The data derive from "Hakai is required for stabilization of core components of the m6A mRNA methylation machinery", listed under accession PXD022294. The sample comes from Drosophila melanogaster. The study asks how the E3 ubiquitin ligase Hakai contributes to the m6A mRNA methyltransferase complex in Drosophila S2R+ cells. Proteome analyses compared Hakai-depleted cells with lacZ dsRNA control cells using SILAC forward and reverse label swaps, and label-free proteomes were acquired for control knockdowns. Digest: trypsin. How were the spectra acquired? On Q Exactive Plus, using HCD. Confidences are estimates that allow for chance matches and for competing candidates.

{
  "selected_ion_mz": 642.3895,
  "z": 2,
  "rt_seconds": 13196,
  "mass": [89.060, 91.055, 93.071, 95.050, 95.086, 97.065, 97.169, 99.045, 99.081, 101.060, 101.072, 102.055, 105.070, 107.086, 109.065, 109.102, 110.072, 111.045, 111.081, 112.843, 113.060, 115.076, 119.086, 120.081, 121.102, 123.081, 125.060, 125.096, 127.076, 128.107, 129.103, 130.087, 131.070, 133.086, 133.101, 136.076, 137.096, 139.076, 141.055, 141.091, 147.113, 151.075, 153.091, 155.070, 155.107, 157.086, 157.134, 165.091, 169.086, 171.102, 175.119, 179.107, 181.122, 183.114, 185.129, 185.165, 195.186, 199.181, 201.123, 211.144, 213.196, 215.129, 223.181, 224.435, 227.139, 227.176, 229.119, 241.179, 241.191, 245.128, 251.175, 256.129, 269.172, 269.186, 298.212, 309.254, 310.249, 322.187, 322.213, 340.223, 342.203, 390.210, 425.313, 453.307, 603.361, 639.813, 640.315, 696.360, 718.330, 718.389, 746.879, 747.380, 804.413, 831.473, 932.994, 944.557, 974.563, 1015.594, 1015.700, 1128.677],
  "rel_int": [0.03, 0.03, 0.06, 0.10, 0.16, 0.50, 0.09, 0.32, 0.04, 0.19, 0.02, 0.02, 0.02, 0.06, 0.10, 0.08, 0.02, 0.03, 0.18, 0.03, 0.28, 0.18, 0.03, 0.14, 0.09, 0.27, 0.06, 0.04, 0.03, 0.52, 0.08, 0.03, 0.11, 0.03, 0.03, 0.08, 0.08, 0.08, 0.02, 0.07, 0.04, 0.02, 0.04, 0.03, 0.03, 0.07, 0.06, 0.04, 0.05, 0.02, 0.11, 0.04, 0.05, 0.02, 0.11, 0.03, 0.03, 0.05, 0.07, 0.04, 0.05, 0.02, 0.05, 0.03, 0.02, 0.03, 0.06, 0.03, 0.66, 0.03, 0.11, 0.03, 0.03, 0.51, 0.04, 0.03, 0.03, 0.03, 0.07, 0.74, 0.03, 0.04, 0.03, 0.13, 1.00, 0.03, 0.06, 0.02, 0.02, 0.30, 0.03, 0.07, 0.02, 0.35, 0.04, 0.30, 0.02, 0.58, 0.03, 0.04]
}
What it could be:
  (+42.01)-LLALIDPLAFR (leaning, 75%)
Assigned peaks:
- 175.12: y1
- 322.19: y2
- 603.36: y5
- 718.39: y6
- 831.47: y7
- 944.56: y8
- 1015.59: y9
- 1128.68: y10
- 269.19: b2
- 340.22: b3
- 453.31: b4
- 251.18: b2-H2O
- 322.21: b3-H2O
- 128.11: a1
- 241.19: a2
- 425.31: a4
- 157.13: int LA-CO
- 185.13: int LA
- 199.18: int LI-CO
- 201.12: int ID-CO
- 211.14: int PL
- 227.18: int LI
- 229.12: int ID
- 298.21: int LAL
- 342.20: int LID
- 120.08: F immonium